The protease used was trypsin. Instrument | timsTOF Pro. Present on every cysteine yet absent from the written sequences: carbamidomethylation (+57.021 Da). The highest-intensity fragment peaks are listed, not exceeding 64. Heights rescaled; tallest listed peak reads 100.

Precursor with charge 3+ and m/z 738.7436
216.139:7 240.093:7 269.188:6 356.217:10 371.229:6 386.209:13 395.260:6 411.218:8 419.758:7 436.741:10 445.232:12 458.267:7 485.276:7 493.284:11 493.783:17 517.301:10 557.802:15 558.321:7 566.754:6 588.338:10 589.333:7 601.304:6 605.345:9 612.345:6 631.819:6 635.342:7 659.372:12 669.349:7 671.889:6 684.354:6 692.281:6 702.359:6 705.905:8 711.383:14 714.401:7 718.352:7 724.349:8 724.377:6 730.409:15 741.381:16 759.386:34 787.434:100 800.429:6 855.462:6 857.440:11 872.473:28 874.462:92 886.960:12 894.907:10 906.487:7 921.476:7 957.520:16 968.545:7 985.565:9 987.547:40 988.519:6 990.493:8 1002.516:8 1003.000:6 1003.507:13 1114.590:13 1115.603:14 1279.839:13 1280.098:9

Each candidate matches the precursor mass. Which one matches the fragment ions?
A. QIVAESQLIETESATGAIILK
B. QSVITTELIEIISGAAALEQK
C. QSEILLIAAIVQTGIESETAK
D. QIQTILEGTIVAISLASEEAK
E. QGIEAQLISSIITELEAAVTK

(B)
Matched b and y ions: 0 for A, 12 for B, 0 for C, 1 for D and 0 for E.

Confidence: secure
Fragment assignments: int. ELI = 356.217, int. IISG = 371.229, y3-18 = 386.209, b4-17 = 411.218, int. ITTE = 445.232, y10-18^2 = 485.276, y4 = 517.301, y5 = 588.338, b6-18 = 612.345, y6 = 659.372, y13^2 = 671.889, y7 = 730.409, b7-18 = 741.381, b7 = 759.386, y8 = 787.434, b8-17 = 855.462, y9-17 = 857.440, b8 = 872.473, y9 = 874.462, b9-17 = 968.545, b9 = 985.565, y10 = 987.547, b10 = 1114.590, b10 iso1 = 1115.603